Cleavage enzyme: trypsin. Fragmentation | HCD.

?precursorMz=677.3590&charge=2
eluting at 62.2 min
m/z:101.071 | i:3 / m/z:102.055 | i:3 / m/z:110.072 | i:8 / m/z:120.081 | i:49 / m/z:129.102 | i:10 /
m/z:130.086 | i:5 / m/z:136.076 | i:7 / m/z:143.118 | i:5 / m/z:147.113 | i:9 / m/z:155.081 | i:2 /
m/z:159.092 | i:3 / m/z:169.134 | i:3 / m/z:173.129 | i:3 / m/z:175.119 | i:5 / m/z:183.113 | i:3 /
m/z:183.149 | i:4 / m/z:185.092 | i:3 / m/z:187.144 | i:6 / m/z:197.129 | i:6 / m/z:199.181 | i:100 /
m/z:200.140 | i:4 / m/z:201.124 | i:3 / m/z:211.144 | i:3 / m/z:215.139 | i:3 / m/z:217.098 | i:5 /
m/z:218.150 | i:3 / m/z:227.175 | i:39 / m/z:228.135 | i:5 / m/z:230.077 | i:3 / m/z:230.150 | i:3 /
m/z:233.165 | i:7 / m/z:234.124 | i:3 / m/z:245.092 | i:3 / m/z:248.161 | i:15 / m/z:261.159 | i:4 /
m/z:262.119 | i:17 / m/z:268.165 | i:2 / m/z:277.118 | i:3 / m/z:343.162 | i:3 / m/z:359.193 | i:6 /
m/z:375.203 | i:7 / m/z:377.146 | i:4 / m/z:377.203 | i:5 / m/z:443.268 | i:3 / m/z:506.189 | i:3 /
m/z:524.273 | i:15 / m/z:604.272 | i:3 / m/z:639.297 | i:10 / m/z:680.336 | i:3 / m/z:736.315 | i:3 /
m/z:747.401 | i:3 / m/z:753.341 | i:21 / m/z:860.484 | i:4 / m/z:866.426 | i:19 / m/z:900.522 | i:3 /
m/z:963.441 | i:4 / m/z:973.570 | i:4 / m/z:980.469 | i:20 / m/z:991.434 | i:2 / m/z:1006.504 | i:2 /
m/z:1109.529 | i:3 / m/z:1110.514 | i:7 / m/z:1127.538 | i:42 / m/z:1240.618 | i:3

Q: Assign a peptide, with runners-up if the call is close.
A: IIFNLNDFETK
P(correct): 0.99

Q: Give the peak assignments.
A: immonium E at 102.055; immonium F at 120.081; y1-H2O at 129.102; y1-NH3 at 130.086; y1 at 147.113; a2 at 199.181; NL-CO internal at 200.140; b2 at 227.175; NL internal at 228.135; ND internal at 230.077; y2-H2O at 230.150; IF-CO internal at 233.165; FN-CO internal at 234.124; y2 at 248.161; IF internal at 261.159; FN internal at 262.119; FE internal at 277.118; LND internal at 343.162; y3-H2O at 359.193; IFN internal at 375.203; NDF internal at 377.146; y3 at 377.203; NDFE internal at 506.189; y4 at 524.273; y5 at 639.297; y6-NH3 at 736.315; y6 at 753.341; y7 at 866.426; y8-NH3 at 963.441; y8 at 980.469; y9-H2O at 1109.529; y9-NH3 at 1110.514; y9 at 1127.538; y10 at 1240.618